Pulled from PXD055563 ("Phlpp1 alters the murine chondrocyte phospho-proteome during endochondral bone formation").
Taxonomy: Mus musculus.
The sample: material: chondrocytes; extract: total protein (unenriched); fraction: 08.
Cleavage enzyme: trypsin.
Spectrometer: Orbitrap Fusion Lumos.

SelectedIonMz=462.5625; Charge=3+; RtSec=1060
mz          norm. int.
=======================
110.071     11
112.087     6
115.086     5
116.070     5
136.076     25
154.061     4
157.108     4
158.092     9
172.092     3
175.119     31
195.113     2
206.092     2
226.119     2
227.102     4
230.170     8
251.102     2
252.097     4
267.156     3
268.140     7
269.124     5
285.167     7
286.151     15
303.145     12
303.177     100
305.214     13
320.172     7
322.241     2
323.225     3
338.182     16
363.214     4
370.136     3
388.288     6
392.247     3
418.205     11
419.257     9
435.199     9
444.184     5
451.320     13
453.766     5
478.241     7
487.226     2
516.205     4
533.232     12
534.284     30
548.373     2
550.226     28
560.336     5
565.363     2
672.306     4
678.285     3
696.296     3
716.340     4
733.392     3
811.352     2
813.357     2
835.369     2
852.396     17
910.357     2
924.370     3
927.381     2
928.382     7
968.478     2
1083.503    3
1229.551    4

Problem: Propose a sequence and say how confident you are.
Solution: [TMTpro]-NDYRN[Deamidated]DQR
How sure: 0.99

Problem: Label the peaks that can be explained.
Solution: 112.09: imm(R-NH3); 136.08: imm(Y); 157.11: y1-H2O; 158.09: y1-NH3; 175.12: y1; 285.17: y2-H2O; 286.15: y2-NH3; 303.18: y2; 305.21: cleaved tag; 320.17: internal YR; 418.21: y3; 419.26: b1; 435.20: internal DYR; 516.21: y4-NH3; 533.23: y4; 534.28: b2; 550.23: internal DYRN[Deamidated]; 672.31: y5-NH3; 835.37: y6-NH3; 852.40: y6; 968.48: b5; 1083.50: b6

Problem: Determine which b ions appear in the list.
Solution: b1, b2, b5 and b6.